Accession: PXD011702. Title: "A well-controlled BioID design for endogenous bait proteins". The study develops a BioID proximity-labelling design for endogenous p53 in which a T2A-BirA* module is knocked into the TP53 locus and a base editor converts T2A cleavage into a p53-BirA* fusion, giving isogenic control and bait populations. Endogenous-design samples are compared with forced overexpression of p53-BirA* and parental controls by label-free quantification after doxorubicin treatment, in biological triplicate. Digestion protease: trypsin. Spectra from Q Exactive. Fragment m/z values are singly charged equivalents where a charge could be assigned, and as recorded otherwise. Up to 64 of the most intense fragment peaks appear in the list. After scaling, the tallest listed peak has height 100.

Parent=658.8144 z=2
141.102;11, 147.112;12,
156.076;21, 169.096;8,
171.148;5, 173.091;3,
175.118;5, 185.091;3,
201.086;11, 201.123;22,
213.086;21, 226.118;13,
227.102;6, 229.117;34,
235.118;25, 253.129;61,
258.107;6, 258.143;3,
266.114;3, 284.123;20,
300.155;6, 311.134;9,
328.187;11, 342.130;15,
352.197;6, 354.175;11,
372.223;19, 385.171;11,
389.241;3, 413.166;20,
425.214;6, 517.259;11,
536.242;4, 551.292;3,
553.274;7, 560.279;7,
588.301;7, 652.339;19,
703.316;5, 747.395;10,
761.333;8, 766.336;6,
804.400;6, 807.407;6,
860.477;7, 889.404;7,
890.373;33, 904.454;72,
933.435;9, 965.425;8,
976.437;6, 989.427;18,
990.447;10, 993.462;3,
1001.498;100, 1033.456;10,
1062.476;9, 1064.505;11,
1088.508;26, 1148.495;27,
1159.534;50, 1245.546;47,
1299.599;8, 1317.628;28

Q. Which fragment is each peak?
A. y1 = 147.112 | y5 = 517.259 | y7 = 761.333 | y8 = 890.373 | y10 = 1088.508 | b2 = 229.117 | b3 = 328.187 | y2-H2O = 258.143 | y10-NH3^2+ = 536.242 | a2 = 201.123

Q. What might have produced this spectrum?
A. {"VEVVEEDGPSEK": "firm, 99%"}

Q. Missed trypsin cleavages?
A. Count: 0.

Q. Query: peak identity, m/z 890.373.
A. Ion y8 is the peak at m/z 890.373: the last 8 residues (EEDGPSEK), charge 1+.

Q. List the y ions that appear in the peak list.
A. y1, y5, y7, y8 and y10.

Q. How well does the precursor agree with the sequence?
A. That is an error of -0.1 ppm, since the calculated m/z is 658.8144.